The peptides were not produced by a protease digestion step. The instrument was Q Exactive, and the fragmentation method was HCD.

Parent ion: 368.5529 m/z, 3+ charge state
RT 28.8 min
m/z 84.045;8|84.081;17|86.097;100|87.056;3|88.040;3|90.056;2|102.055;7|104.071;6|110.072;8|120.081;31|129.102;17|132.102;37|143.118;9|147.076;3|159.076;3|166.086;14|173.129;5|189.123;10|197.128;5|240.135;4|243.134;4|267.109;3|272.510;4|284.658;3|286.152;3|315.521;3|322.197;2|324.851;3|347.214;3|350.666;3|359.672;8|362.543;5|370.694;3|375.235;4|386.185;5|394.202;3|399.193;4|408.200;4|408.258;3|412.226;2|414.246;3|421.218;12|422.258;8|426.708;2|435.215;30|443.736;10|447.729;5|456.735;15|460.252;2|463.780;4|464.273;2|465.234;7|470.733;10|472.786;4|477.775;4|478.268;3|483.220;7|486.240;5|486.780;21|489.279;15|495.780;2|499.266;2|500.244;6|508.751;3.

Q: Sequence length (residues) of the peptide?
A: It contains 9 residues.

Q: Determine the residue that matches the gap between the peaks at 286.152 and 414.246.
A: gap=128.094; residue=lysine (K); residue mass=128.095

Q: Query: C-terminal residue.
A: Residue: leucine or isoleucine (L/I).

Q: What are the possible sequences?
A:
#1 REKTKSLEI 0.99

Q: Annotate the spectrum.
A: 132.102: y1, 286.152: b2, 414.246: b3, 322.197: b5++, 422.258: b7++, 486.780: b8++, 243.134: y2-H2O, 477.775: b8-H2O++, 478.268: b8-NH3++, 362.543: precursor-H2O+++, 84.045: imm(E-H2O), 84.081: imm(K-NH3), 86.097: imm(L/I), 102.055: imm(E)

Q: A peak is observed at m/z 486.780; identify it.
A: That peak, m/z 486.780, is b8++: the first 8 residues (REKTKSLE), charge 2+.

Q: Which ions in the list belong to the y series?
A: y1.

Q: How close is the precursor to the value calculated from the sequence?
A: theoretical_mz=368.5522; error=+2.0 ppm.

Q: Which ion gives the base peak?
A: m/z 86.097 is assigned as imm(L/I), that is, the immonium ion of leucine or isoleucine.